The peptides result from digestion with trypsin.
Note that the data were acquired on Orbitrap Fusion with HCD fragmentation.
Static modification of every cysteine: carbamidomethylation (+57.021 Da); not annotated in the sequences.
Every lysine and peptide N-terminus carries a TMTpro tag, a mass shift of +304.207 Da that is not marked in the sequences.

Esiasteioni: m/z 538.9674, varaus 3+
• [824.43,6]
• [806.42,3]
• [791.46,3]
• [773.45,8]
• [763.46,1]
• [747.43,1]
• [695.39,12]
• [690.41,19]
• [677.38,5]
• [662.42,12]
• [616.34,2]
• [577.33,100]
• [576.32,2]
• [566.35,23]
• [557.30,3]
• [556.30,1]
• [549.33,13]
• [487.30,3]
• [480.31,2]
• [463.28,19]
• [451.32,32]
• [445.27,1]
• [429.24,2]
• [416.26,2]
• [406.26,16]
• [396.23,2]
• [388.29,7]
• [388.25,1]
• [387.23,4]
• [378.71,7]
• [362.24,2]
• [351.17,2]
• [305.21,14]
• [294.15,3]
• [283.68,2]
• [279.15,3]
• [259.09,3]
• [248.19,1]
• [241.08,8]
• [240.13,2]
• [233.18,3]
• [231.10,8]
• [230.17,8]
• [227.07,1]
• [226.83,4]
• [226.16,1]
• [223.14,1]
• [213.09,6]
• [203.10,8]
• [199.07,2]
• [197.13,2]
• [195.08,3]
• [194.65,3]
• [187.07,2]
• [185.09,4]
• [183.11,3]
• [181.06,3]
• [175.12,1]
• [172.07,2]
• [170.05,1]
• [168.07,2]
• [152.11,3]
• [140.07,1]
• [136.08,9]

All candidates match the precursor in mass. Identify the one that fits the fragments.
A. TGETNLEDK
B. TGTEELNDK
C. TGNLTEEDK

C fits best. b and y ions matched: 7 for A, 6 for B and 11 for C.

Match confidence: 0.99
Matched peaks:
y1+: 451.32
y1++: 226.16
y2+: 566.35
y2++: 283.68
y3+: 695.39
y4+: 824.43
b1+: 406.26
b2+: 463.28
b3+: 577.33
b4+: 690.41
b5+: 791.46
y3-H2O+: 677.38
y4-H2O+: 806.42
b2-H2O+: 445.27
b5-H2O+: 773.45
a3+: 549.33
a4+: 662.42
a5+: 763.46
internal GN: 172.07
internal TE-CO: 203.10
internal TE-H2O: 213.09
internal TE: 231.10
internal EE-H2O: 241.08
internal EE: 259.09
cleaved tag: 305.21